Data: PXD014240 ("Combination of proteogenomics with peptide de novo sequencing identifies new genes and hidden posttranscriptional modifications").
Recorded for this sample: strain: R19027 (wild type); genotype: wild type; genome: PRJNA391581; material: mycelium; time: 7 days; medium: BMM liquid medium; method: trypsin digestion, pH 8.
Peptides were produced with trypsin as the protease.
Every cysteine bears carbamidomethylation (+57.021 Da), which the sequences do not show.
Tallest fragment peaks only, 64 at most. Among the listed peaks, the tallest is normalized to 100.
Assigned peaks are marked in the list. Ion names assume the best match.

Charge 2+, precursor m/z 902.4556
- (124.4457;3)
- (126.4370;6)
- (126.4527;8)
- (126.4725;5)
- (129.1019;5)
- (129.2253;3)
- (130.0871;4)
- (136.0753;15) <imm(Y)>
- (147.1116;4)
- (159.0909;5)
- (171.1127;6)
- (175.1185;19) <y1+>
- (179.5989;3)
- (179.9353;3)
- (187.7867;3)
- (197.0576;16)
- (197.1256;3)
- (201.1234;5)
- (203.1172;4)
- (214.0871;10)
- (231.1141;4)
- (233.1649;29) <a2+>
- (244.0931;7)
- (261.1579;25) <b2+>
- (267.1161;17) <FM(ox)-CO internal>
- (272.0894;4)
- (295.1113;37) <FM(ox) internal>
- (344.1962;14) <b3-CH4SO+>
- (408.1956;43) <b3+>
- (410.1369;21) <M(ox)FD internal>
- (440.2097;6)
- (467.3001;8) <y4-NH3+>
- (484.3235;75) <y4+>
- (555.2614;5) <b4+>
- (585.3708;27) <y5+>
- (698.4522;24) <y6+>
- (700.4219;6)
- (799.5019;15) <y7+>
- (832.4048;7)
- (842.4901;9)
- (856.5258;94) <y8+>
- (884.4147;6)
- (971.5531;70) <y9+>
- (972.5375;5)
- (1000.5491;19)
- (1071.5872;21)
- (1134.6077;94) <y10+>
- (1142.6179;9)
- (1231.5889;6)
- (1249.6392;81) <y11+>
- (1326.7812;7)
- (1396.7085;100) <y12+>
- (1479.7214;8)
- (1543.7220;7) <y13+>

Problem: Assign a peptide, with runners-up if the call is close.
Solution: LFM(ox)FDYDGTLTPIVR
Match probability: 99%